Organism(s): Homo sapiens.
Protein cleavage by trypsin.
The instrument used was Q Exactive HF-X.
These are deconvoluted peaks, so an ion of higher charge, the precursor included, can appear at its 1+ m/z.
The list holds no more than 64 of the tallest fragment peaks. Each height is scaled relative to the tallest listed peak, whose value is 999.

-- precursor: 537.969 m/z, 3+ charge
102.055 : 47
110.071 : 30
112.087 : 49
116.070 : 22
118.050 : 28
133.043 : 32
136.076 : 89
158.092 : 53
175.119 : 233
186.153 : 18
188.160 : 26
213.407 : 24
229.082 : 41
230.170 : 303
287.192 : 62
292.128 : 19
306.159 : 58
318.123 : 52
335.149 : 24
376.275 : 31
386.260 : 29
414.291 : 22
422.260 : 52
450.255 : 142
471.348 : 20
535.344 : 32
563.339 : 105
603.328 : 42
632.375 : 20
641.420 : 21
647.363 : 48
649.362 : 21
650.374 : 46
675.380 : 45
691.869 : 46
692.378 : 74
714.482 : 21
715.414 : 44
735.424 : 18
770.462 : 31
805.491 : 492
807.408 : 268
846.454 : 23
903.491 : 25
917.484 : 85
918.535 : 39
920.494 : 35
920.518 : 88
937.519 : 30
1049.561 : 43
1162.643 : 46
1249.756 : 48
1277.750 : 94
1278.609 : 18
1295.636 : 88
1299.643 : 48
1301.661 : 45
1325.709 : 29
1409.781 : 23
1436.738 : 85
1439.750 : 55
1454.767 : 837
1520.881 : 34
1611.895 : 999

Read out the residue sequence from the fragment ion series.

In neutral form, the 3+ precursor at m/z 537.969 has a mass of 1610.885 Da.

Starting from water plus a proton (19.018), the y series reads from the C-terminus:
y1 175.119: +156.101 = R
y2 335.149: +160.030 = C(+57.02)
y4 805.491: +470.342 = maybe K(+229.16) + L/I; order not shown
y5 920.518: +115.027 = D
y6 1049.561: +129.043 = E
y7 1162.643: +113.082 = L/I
y8 1325.709: +163.066 = Y
The last y ion falls 286.18 short of MH+, which corresponds to G with the terminal +229.16

b-ion ladder, read starting at the N-terminus, from a single proton (1.007):
b1 287.192: +286.185 = G with the terminal +229.16
b2 450.255: +163.063 = Y
b3 563.339: +113.084 = L/I
b4 692.378: +129.039 = E
b5 807.408: +115.030 = D
b6 920.494: +113.086 = L/I
b7 1277.750: +357.256 = K(+229.16)
From the last b ion up to MH+ less water: 316.13 = maybe C(+57.02) + R; order not shown

Peptide match [TMT6plex]-GYIEDLK[TMT6plex]C[Carbamidomethyl]R; calc. mass 1610.886 Da. Caveat: nothing in these steps tells L from I.

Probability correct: 0.99
Assigned peaks: 175.119 [y1 +R]; 335.149 [y2 +C[Carbamidomethyl]]; 805.491 [y4 +LK[TMT6plex]]; 920.518 [y5 +D]; 1049.561 [y6 +E]; 1162.643 [y7 +I]; 1325.709 [y8 +Y]; 287.192 [b1 +[TMT6plex]-G]; 450.255 [b2 +Y]; 563.339 [b3 +I]; 692.378 [b4 +E]; 807.408 [b5 +D]; 920.494 [b6 +L]; 1277.750 [b7 +K[TMT6plex]]; 158.092 [y1-NH3]; 318.123 [y2-NH3]; 675.380 [y3-NH3]; 903.491 [y5-NH3]; 422.260 [a2]; 535.344 [a3]; 1249.756 [a7]; 1611.895 [precursor]; 715.414 [int(EDLK[TMT6plex])]; 102.055 [imm(E)]; 112.087 [imm(R-NH3)]; 133.043 [imm(C(cam))]; 136.076 [imm(Y)]; 230.170 [cleaved tag]